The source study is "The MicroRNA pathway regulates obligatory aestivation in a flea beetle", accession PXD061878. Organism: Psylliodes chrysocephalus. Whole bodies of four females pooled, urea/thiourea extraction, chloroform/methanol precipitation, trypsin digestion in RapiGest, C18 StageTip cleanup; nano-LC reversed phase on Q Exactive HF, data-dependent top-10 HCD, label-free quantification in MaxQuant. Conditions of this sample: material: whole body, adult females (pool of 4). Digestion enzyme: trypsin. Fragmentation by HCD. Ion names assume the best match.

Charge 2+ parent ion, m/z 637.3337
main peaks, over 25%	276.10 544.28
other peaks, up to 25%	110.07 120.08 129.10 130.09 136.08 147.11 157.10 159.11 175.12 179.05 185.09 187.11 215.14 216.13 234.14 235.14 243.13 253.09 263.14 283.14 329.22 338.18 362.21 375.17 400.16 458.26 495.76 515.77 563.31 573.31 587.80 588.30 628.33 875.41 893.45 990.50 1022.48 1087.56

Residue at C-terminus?
Arginine (R)

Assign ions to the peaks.
157.10 internal-SP-CO, 159.11 a2, 175.12 y1, 185.09 internal-SP, 187.11 b2, 215.14 internal-LT, 375.17 internal-C[+57.0215]LT, 495.76 y9++, 544.28 y10++, 563.31 y5, 587.80 y11++, 588.30 y11++ iso1, 628.33 prec-H2O++, 893.45 y8, 990.50 y9, 1087.56 y10

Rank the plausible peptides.
VSPPGC[+57.0215]LTSVTR
Conf.: 0.99

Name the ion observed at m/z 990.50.
The signal at m/z 990.50 is annotated y9: the last 9 residues (PGCLTSVTR), charge 1+.

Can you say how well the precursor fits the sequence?
Expected m/z 637.3321; deviation +2.5 ppm.